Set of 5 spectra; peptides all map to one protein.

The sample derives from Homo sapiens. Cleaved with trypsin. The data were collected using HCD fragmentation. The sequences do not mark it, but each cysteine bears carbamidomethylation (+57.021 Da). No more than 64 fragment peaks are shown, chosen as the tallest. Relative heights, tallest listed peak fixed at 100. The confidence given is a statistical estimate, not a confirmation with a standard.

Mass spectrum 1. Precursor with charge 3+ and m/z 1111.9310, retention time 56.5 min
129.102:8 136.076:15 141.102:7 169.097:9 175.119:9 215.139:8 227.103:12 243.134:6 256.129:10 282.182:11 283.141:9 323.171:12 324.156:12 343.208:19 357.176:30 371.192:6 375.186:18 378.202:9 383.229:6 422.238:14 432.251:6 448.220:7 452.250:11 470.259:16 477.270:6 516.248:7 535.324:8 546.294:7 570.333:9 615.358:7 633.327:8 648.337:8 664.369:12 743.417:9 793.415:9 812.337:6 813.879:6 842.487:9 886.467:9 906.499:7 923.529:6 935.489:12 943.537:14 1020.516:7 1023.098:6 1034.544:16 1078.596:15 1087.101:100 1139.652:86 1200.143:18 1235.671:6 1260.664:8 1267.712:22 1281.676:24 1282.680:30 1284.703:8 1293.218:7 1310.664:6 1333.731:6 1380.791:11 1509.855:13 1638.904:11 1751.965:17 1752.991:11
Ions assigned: immonium Y at 136.076; internal AP-CO at 141.102; internal AP at 169.097; y1 at 175.119; internal TL at 215.139; internal PE at 227.103; internal LQ[Deamidated] at 243.134; b3-H2O at 256.129; internal NAP at 283.141; internal PPQ at 323.171; internal PEP at 324.156; y3 at 343.208; b4-H2O at 357.176; internal ELQ at 371.192; b4 at 375.186; internal TLY at 378.202; internal PPQV at 422.238; internal YVNA at 448.220; b5-H2O at 470.259; internal VTLY at 477.270; internal PPQVL at 535.324; y11++ at 570.333; y6 at 615.358; b6-H2O at 633.327; internal PEPPQV at 648.337; internal PPQVLQ[Deamidated] at 664.369; y7 at 743.417; y8 at 842.487; b9 at 935.489; y9 at 943.537; y20-NH3++ at 1078.596; y20++ at 1087.101; y11 at 1139.652; y22++ at 1200.143; y23++ at 1235.671; y12 at 1267.712; y25-NH3++ at 1333.731; y13 at 1380.791; y14 at 1509.855; y15 at 1638.904; y16 at 1751.965
Call: SSVTLYVNAPEPPQVLQ[Deamidated]ELQPVTVQSGKPAR
Estimated confidence: 95%

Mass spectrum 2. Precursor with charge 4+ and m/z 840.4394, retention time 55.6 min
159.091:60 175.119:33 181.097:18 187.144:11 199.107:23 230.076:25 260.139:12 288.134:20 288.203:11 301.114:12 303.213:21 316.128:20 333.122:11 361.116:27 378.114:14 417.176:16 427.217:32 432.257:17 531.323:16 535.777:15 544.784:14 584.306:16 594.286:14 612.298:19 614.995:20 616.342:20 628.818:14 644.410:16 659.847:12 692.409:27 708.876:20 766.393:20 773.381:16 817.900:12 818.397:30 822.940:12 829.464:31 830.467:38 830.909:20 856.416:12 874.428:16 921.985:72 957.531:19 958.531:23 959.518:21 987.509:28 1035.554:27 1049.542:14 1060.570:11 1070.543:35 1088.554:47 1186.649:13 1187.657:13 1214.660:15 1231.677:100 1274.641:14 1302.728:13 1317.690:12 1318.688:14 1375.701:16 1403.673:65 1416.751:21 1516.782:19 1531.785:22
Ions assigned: immonium W at 159.091; y1 at 175.119; internal PT-H2O at 181.097; internal PT at 199.107; internal DGG at 230.076; internal TW-CO at 260.139; internal TW at 288.134; internal DGGA at 301.114; y2 at 303.213; internal WE at 316.128; internal TWE at 417.176; internal PTID at 427.217; y3 at 432.257; y4 at 531.323; b10-H2O++ at 535.777; b10++ at 544.784; y17+++ at 614.995; y10++ at 616.342; b11-H2O++ at 628.818; y5 at 644.410; y13++ at 708.876; y14++ at 766.393; b7 at 773.381; y15++ at 822.940; b8-H2O at 856.416; b8 at 874.428; y17++ at 921.985; a9 at 959.518; b9 at 987.509; y8 at 1035.554; b10-H2O at 1070.543; b10 at 1088.554; y10-NH3 at 1214.660; y10 at 1231.677; b11 at 1274.641; y11 at 1302.728; b12 at 1403.673; y13 at 1416.751; b13 at 1516.782; y14 at 1531.785
Call: EVSRDSVTITWEIPTIDGGAPVNNYIVEKR
Estimated confidence: 99%

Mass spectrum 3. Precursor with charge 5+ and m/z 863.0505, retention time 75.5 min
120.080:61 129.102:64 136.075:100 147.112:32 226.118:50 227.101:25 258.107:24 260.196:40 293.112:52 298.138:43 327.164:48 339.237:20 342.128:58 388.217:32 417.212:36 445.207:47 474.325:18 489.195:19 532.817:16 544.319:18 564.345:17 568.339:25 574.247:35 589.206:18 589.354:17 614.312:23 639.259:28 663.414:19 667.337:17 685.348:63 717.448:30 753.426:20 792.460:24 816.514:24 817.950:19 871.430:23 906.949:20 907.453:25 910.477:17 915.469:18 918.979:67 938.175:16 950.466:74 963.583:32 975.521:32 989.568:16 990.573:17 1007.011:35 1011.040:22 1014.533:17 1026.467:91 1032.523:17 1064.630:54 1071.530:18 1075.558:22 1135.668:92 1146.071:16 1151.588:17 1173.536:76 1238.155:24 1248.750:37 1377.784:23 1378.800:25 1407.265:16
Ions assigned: immonium F at 120.080; y1-H2O at 129.102; y1 at 147.112; internal PQ at 226.118; internal PE at 227.101; internal EQ at 258.107; y2 at 260.196; internal PEA at 298.138; internal PQT at 327.164; internal PLK at 339.237; internal PED at 342.128; b4 at 388.217; y4 at 474.325; internal PEDF at 489.195; y9++ at 532.817; internal PLKGPA at 564.345; y10++ at 568.339; y5 at 589.354; b6 at 614.312; internal PEAPED at 639.259; b7-H2O at 667.337; b7 at 685.348; y6 at 717.448; y13++ at 753.426; y7 at 816.514; y14++ at 817.950; y16++ at 918.979; y26+++ at 938.175; y8 at 963.583; y17++ at 975.521; y18++ at 1011.040; b10 at 1026.467; y9 at 1064.630; y19++ at 1075.558; y10 at 1135.668; b22++ at 1146.071; b11 at 1173.536; y11 at 1248.750; y12 at 1377.784; y12 M+1 at 1378.800
Call: AKSTPEAPEDFPQTPLKGPAVEALDSEQEIATFVKDTILK
Estimated confidence: 99%

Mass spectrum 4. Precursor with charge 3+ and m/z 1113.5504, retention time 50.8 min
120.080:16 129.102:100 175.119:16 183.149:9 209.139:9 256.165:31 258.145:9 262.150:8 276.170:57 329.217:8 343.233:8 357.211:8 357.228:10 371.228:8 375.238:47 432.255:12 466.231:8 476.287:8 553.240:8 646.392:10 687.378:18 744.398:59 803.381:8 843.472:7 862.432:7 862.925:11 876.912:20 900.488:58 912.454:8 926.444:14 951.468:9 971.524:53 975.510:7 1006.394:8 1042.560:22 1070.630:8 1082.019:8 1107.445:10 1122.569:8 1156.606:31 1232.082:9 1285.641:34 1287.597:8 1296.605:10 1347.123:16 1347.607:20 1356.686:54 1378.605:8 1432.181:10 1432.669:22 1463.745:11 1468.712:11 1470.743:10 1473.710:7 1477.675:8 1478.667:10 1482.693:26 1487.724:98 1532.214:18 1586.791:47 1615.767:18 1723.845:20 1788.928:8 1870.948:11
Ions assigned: immonium F at 120.080; y1 at 175.119; internal VTG at 258.145; y2 at 262.150; b2 at 276.170; internal KVT at 329.217; b3-H2O at 357.228; internal VTGL at 371.228; b3 at 375.238; y4 at 432.255; b4 at 476.287; b6 at 646.392; y7 at 687.378; y8 at 744.398; y9 at 843.472; y18++ at 862.432; b15++ at 876.912; y10 at 900.488; b16++ at 926.444; y11 at 971.524; y12 at 1042.560; y21++ at 1082.019; y13 at 1156.606; y24++ at 1232.082; y14 at 1285.641; y25-H2O++ at 1287.597; y25++ at 1296.605; y26++ at 1347.123; y15 at 1356.686; y28++ at 1432.181; b13 at 1468.712; b29++ at 1482.693; y16 at 1487.724; y30++ at 1532.214; y17 at 1586.791; b14 at 1615.767; y18 at 1723.845
Call: FKVTGLTEGNEYEFHVMAENAAGVGPASGISR
Estimated confidence: 99%

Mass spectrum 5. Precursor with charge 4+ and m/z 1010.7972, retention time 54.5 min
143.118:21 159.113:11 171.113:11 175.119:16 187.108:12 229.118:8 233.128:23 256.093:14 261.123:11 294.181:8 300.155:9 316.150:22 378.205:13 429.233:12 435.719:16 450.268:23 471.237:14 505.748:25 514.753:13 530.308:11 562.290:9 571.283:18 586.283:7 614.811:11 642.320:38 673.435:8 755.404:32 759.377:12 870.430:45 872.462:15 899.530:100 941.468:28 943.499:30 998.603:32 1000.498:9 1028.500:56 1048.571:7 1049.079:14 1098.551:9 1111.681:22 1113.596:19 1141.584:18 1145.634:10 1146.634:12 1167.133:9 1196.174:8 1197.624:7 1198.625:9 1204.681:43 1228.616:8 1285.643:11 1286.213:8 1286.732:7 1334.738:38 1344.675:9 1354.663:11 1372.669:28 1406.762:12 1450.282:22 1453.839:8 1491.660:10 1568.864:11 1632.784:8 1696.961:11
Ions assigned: y1 at 175.119; internal LD at 229.118; internal PY-CO at 233.128; internal PY at 261.123; internal ALD at 300.155; b7++ at 378.205; b8++ at 435.719; y7++ at 450.268; b9++ at 471.237; b10-H2O++ at 505.748; b10++ at 514.753; b11-H2O++ at 562.290; b5 at 571.283; b12++ at 614.811; b6 at 642.320; y5 at 673.435; b7 at 755.404; b8 at 870.430; y7 at 899.530; b9 at 941.468; y8 at 998.603; b10 at 1028.500; y17++ at 1049.079; y9 at 1111.681; a11 at 1113.596; b11 at 1141.584; y20-NH3++ at 1196.174; y20++ at 1204.681; b12 at 1228.616; b13 at 1285.643; y21++ at 1286.213; y22++ at 1334.738; a14 at 1344.675; b14-H2O at 1354.663; b14 at 1372.669; y24++ at 1406.762; y25++ at 1450.282; y12 at 1453.839; y13 at 1568.864; b16 at 1632.784; y14 at 1696.961
Call: RGDEIALDASISGSPYPTITWIKDENVIVPEEIKKR
Estimated confidence: 99%
Probably mixed in: SVELVQQVDEDDAIYHVTSPALGGHTKPQDFVILASR/4 at m/z 1009.52, with b2 at 187.108; b3 at 316.150; b4 at 429.233; y9 at 1048.571; y10 at 1145.634

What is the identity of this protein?
Titin (TTN, Q8WZ42).